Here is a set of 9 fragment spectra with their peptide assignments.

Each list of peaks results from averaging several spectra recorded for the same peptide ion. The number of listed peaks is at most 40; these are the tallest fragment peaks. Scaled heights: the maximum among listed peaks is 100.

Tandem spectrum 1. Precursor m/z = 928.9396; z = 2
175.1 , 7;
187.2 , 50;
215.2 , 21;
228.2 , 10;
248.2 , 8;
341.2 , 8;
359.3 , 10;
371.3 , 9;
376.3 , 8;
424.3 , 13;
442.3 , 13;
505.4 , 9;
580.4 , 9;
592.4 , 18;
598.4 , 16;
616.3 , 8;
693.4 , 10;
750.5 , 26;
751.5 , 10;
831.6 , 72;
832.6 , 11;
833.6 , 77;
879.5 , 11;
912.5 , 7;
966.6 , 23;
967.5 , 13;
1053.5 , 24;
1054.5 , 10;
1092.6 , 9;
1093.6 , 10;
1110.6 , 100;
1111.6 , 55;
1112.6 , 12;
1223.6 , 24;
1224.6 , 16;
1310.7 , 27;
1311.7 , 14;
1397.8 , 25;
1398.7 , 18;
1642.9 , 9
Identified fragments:
  248.2 y2 +TK
  376.3 y3 +Q
  505.4 y4 +E
  592.4 y5 +S
  693.4 y6 +T
  750.5 y7 +G
  879.5 y8 +E
  966.6 y9 +S
  1053.5 y10 +S
  1110.6 y11 +G
  1223.6 y12 +I
  1310.7 y13 +S
  1397.8 y14 +S
  1642.9 y17 +SSA
  215.2 b2 +TI
  359.3 y3-NH3
  1092.6 y11-H2O
  1093.6 y11-NH3
  371.3 b4-H2O
  442.3 b5-H2O
  616.3 b7-H2O
  187.2 a2
  751.5 y7 isotope
  967.5 y9 isotope
  1054.5 y10 isotope
  1111.6 y11 isotope
  1224.6 y12 isotope
  1311.7 y13 isotope
  1398.7 y14 isotope
What it could be:
  TISSASSIGSSEGTSEQTK (99%)

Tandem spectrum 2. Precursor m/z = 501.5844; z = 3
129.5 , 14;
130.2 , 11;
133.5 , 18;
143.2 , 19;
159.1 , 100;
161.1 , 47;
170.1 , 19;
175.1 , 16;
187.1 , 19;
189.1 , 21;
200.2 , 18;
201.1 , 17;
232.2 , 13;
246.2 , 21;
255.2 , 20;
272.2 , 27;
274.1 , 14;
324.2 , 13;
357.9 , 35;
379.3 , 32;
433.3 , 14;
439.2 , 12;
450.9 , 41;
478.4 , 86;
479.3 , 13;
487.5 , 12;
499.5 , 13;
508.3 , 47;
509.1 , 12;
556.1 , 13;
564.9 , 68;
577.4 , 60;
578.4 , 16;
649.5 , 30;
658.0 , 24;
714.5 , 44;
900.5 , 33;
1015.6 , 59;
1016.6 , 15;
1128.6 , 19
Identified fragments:
  175.1 y1 +R
  232.2 y2 +G
  379.3 y3 +F
  478.4 y4 +V
  577.4 y5 +V
  714.5 y6 +H
  357.9 y6++
  900.5 y8 +GE
  450.9 y8++
  1015.6 y9 +D
  508.3 y9++
  1128.6 y10 +L
  564.9 y10++
  658.0 y11++ +W
  439.2 y11+++
  189.1 b2 +TS
  499.5 y9-H2O++
  556.1 y10-H2O++
  161.1 a2
  159.1 immonium W
  479.3 y4 isotope
  578.4 y5 isotope
  1016.6 y9 isotope
What it could be:
  TSWLDGEHVVFGR (99%)

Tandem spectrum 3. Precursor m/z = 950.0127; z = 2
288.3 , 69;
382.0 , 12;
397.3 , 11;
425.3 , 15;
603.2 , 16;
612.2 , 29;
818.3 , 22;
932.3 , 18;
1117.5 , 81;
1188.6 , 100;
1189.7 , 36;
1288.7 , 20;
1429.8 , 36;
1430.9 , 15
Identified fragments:
  288.3 y2 +LR
  603.2 y5 +ISD
  818.3 y7 +SQ
  1117.5 y10 +GLE
  1188.6 y11 +A
  1429.8 y14 +AAV
  612.2 b7
  1189.7 y11 isotope
  1430.9 y14 isotope
What it could be:
  VAGLEAAVAGLESQISDLR (90%)

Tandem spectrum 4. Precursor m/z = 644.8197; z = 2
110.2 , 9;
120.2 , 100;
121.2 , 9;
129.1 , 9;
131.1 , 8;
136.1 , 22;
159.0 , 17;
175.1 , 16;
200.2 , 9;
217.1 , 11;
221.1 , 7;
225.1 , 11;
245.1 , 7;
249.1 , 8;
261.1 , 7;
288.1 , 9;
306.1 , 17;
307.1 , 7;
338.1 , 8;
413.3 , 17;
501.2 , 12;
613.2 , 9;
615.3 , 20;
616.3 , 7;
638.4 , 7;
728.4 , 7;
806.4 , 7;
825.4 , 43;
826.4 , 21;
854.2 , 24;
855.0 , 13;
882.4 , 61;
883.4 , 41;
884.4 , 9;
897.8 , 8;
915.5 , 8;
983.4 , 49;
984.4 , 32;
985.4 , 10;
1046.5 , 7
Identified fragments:
  175.1 y1 +R
  338.1 y2 +Y
  501.2 y3 +Y
  615.3 y4 +N
  728.4 y5 +L
  825.4 y6 +P
  413.3 y6++
  882.4 y7 +G
  983.4 y8 +T
  159.0 b2 +TG
  306.1 b3 +F
  288.1 b3-H2O
  131.1 a2
  120.2 immonium F
  136.1 immonium Y
  616.3 y4 isotope
  826.4 y6 isotope
  883.4 y7 isotope
  984.4 y8 isotope
What it could be:
  TGFTGPLNYYR (99%)

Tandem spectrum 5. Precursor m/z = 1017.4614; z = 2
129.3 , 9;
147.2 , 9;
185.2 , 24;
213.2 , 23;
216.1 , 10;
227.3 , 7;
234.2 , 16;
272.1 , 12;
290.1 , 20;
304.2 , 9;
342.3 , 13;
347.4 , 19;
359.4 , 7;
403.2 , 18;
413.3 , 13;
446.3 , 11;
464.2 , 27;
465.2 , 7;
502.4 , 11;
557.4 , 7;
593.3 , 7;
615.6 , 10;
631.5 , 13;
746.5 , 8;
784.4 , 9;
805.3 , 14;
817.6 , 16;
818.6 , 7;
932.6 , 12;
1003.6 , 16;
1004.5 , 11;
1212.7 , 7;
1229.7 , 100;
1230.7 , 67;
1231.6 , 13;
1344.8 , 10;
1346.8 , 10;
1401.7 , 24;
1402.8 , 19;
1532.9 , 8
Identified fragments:
  147.2 y1 +K
  234.2 y2 +S
  347.4 y3 +L
  446.3 y4 +V
  631.5 y6 +NA
  746.5 y7 +D
  817.6 y8 +A
  932.6 y9 +D
  1003.6 y10 +A
  1229.7 y12 +PE
  615.6 y12++
  1344.8 y13 +D
  1401.7 y14 +G
  1532.9 y15 +M
  213.2 b2 +VL
  342.3 b3 +E
  805.3 b7
  216.1 y2-H2O
  1212.7 y12-NH3
  185.2 a2
  502.4 b4 or y10++
  818.6 y8 isotope
  1004.5 y10 isotope
  1230.7 y12 isotope
  1402.8 y14 isotope
What it could be:
  VLEC(+57.02)MGDPEADADNAVLSK (99%)

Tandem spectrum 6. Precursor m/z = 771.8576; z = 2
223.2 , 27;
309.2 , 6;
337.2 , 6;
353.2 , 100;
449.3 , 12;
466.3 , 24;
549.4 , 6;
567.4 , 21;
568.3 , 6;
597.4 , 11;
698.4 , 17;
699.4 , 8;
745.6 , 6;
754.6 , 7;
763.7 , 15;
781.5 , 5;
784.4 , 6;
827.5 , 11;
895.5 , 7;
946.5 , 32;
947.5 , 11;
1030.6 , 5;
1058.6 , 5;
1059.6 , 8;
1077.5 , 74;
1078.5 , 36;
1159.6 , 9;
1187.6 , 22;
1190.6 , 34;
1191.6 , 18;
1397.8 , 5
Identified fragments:
  567.4 y5
  698.4 y6 +M
  946.5 y8 +FT
  1077.5 y9 +M
  1190.6 y10 +I
  353.2 b3 +TNH
  466.3 b4 +I
  597.4 b5 +M
  549.4 y5-H2O
  781.5 y7-H2O
  1059.6 y9-H2O
  449.3 b4-NH3
  827.5 b7-H2O
  763.7 parent-NH3++
  568.3 y5 isotope
  699.4 y6 isotope
  947.5 y8 isotope
  1078.5 y9 isotope
  1191.6 y10 isotope
What it could be:
  TNHIMFTMGTDFK (90%)

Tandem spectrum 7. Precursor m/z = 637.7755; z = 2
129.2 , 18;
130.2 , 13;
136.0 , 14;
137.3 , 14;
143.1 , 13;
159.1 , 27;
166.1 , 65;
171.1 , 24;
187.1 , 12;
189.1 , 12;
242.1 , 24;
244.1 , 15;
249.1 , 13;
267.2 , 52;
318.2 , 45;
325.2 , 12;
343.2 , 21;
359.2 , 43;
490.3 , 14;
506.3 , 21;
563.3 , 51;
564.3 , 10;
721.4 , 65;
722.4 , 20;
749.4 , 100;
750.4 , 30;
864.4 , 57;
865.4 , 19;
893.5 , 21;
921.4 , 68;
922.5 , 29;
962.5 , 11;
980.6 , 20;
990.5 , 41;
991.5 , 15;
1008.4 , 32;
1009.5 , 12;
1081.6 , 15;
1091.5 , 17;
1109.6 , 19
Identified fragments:
  166.1 y1 +F
  267.2 y2 +T
  244.1 b2 +RS
  359.2 b3 +D
  506.3 b4 +F
  563.3 b5 +G
  749.4 b6 +W
  864.4 b7 +N(+0.98)
  921.4 b8 +G
  1008.4 b9 +S
  1109.6 b10 +T
  249.1 y2-H2O
  990.5 b9-H2O
  1091.5 b10-H2O
  129.2 a1
  893.5 a8
  159.1 immonium W
  564.3 b5 isotope
  750.4 b6 isotope
  865.4 b7 isotope
  922.5 b8 isotope
  991.5 b9-H2O isotope
  1009.5 b9 isotope
What it could be:
  RSDFGWN(+0.98)GSTF (99%)

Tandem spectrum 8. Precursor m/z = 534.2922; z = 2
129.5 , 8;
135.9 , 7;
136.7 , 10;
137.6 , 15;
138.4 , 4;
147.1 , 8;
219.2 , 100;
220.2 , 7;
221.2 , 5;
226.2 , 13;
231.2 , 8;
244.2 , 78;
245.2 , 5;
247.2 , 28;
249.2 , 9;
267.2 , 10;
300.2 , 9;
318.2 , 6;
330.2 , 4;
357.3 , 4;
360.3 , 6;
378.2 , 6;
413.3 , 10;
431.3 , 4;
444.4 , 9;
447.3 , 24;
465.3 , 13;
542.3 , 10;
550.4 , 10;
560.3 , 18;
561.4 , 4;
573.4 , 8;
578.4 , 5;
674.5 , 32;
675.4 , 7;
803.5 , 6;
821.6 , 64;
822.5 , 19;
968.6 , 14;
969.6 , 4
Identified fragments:
  147.1 y1 +K
  244.2 y2 +P
  357.3 y3 +I
  444.4 y4 +S
  573.4 y5 +E
  674.5 y6 +T
  821.6 y7 +F
  968.6 y8 +F
  247.2 b2 +VF
  226.2 y2-H2O
  803.5 y7-H2O
  219.2 a2
  675.4 y6 isotope
  822.5 y7 isotope
  969.6 y8 isotope
What it could be:
  VFFTESIPK (99%)

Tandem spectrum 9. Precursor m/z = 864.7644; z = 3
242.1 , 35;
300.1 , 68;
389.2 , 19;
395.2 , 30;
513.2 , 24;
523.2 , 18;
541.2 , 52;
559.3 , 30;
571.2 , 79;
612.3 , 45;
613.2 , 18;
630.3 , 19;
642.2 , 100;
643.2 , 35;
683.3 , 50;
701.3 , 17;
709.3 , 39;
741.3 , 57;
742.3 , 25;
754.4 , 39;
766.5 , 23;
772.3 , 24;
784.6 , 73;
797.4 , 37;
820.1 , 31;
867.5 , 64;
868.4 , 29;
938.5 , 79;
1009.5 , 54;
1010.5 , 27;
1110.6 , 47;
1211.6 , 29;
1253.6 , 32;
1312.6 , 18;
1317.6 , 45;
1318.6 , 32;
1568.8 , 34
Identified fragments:
  395.2 y3 +TFK
  709.3 y7
  867.5 y9 +AS
  938.5 y10 +A
  1009.5 y11 +A
  1110.6 y12 +T
  1211.6 y13 +T
  1312.6 y14 +T
  784.6 y17++ +PAS
  820.1 y18++ +A
  571.2 b6
  642.2 b7 +A
  741.3 b8 +V
  513.2 b12++
  643.2 b7 isotope
  742.3 b8 isotope
  868.4 y9 isotope
  1010.5 y11 isotope
What it could be:
  (+42.01)-SAPSDAAVAAAAPASTTTAAASSGGLTFK (90%)

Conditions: Sample organism: Zea mays. Fragmentation technique: HCD. The fragment scans are low resolution (about ±0.5 m/z).